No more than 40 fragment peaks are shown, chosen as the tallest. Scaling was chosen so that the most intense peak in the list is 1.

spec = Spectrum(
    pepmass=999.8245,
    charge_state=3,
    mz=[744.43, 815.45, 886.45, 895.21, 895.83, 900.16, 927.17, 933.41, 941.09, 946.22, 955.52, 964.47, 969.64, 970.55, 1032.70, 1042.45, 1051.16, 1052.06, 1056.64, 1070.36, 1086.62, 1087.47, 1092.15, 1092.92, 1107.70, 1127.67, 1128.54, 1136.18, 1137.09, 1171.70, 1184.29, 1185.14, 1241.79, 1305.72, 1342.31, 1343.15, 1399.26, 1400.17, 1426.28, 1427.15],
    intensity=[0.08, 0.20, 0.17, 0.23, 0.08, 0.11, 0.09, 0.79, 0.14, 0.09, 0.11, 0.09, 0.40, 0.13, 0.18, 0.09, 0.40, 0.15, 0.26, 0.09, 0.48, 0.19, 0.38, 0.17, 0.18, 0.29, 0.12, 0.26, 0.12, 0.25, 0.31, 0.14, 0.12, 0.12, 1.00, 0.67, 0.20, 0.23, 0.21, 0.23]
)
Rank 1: EAHAHFQASLSSAQADFEALAALDQQIK
Est. probability: 90%
Calculated mass: 2996.4628 Da; Error: -3.7 ppm; Matched intensity: 35%; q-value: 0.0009; From protein: EF-hand domain-containing protein (BEMITA_LOCUS213, A0AAI8UUF8); Residues: 415-442; Protein's organism: Bemisia tabaci; Order not shown by the fragments: E1-A2, H3-F17, A19-L20, Q26-K28
Fragment ions: {"y6+": 744.43, "y7+ +A": 815.45, "y8+ +A": 886.45, "y10+ +AL": 1070.36, "y26++": 1399.26, "y26+++": 933.41, "b17++": 900.16, "b18++ +E": 964.47, "b20++ +AL": 1056.64, "b21++ +A": 1092.15, "b22++ +A": 1127.67, "b23++ +L": 1184.29, "b24++ +D": 1241.79, "b25++ +Q": 1305.72, "b18-H2O++": 955.52}

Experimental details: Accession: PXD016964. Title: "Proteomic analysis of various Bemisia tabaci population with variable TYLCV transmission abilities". The origin of the sample is Bemisia tabaci. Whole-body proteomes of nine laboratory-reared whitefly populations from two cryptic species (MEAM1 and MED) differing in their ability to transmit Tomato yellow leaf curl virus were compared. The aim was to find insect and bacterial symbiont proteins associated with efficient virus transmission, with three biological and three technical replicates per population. Sample conditions: material: whole adult insects; medium: cotton seedlings. Peptides were produced with trypsin as the protease. MS instrument: LTQ Orbitrap Velos. Expect fragment mass errors of up to 0.5 m/z.